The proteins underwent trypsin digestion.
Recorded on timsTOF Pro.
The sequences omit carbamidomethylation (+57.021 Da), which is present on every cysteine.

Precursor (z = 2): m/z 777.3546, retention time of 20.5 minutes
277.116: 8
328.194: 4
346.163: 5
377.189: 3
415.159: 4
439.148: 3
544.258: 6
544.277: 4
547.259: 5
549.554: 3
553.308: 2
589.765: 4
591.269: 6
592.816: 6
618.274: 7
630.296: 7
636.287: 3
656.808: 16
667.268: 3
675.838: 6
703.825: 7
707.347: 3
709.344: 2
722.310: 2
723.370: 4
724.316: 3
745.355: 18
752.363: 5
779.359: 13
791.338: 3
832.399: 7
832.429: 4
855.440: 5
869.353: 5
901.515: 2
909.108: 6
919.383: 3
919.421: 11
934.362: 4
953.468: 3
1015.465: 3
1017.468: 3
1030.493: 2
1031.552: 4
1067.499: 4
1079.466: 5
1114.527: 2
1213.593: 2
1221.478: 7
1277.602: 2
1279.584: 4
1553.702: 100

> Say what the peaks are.
745.355 (y6); 832.399 (y7 +S); 919.421 (y8 +S); 1079.466 (y9 +C); 589.765 (y10++ +V); 1277.602 (y11 +V); 703.825 (y12++ +E); 277.116 (b2 +FE); 722.310 (b6); 1221.478 (b10); 553.308 (y5-CH4SO); 1114.527 (y10-CH4SO); 1213.593 (y11-CH4SO); 630.296 (y11-H2O++); 791.338 (b7-H2O); 919.383 (b8-H2O); 1553.702 (p)

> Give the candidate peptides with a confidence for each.
FEVVCSSQHM(+15.99)SVK
Chance of being right: 0.99
Close rivals: none found

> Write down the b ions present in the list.
b2, b6 and b10.

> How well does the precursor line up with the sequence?
Referenced to the computed m/z of 777.3580, the error is -4.3 ppm.